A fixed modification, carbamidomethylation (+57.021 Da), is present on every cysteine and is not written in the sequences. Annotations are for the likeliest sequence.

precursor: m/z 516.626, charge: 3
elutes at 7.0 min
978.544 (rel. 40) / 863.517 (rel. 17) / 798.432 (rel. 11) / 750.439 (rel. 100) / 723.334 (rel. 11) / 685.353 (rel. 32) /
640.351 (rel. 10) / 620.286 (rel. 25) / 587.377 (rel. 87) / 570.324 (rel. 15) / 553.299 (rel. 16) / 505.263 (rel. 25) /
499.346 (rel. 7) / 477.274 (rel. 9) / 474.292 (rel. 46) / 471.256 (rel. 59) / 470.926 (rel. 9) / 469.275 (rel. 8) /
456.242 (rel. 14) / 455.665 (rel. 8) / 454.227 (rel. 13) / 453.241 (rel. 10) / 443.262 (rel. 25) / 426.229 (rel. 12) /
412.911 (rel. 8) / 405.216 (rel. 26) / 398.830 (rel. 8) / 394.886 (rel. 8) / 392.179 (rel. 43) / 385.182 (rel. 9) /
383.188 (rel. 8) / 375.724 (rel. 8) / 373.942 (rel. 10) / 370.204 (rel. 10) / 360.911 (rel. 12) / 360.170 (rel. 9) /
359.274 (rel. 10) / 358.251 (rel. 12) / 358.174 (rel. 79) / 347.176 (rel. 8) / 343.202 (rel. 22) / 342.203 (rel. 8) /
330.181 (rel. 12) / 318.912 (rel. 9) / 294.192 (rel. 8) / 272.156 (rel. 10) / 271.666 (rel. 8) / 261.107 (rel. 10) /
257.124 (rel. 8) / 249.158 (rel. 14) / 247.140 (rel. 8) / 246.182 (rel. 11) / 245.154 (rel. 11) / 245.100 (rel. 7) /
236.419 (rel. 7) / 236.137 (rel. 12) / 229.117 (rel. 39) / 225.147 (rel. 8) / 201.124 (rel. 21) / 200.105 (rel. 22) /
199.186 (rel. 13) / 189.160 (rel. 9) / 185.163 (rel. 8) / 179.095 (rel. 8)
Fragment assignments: {"internal-DL-CO": 201.12, "internal-DL": 229.12, "y(2)": 246.18, "internal-GAQ": 257.12, "y(5)²⁺": 294.19, "internal-IDL": 342.20, "b(4)": 358.17, "y(6)²⁺": 375.72, "internal-DLY": 392.18, "a(5)": 443.26, "b(5)-H2O": 453.24, "b(5)-NH3": 454.23, "internal-QLVD": 456.24, "b(5)": 471.26, "y(4)": 474.29, "internal-DLYI": 505.26, "b(6)-NH3": 553.30, "b(6)": 570.32, "y(5)": 587.38, "b(7)": 685.35, "y(6)": 750.44, "b(8)": 798.43, "y(7)": 863.52, "y(8)": 978.54}
Hits:
  TGAQLVDLYIDLVK [99%]
Modified residues: none; Calculated monoisotopic mass: 1546.8607 Da; Source protein: Enolase (ENO, Q8IJN7); Species: Plasmodium falciparum; Residues whose order the peaks leave open: T1-Q4, D11-L12, V13-K14

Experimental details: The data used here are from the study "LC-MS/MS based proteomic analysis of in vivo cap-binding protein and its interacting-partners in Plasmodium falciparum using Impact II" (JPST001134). The sample comes from Plasmodium falciparum 3D7. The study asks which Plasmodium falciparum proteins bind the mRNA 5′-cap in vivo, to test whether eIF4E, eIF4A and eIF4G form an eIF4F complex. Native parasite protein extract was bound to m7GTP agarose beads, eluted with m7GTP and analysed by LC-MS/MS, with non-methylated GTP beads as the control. Recorded for this sample: strain: 3D7. The proteins were cleaved with trypsin. The instrument used was impact II.